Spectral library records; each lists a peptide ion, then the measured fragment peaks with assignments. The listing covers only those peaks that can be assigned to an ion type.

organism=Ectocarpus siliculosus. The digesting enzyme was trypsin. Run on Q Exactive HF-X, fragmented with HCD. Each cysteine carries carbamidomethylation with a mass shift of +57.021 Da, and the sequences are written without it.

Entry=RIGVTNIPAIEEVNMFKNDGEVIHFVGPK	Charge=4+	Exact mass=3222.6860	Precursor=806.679
mz  RA  Ion
301.188  167  y3
426.274  137  b4
641.375  999  b6
684.388  274  y6
754.470  793  b7
797.458  164  y7
824.084  204  y22^3
916.461  210  y16^2
922.554  400  b9
965.993  133  y17^2
966.482  181  y26^3
1030.512  206  y18^2
1086.529  154  y19-NH3^2
1095.048  380  y19^2
1151.596  188  y20^2
1187.089  154  y21^2
1235.630  470  y22^2
1311.650  149  y12
//
Match probability: 99%

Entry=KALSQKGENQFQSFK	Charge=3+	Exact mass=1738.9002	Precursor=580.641
mz  RA  Ion
120.081  231  imm(F)
129.103  999  y1-H2O
130.086  148  y1-NH3
147.113  296  y1
183.113  103  b2-NH3
200.140  63  b2
294.181  114  y2
313.225  46  b3
381.214  171  y3
509.274  76  y4
534.274  47  b10-NH3^2
574.967  214  parent-NH3^3
606.804  86  y10^2
662.324  52  y11-NH3^2
714.350  201  y12^2
761.889  44  y13-H2O^2
762.378  80  y13-NH3^2
770.892  209  y13^2
784.398  61  y6
806.411  338  y14^2
898.437  56  y7
1084.506  255  y9
1212.597  55  y10
//
Match probability: 99%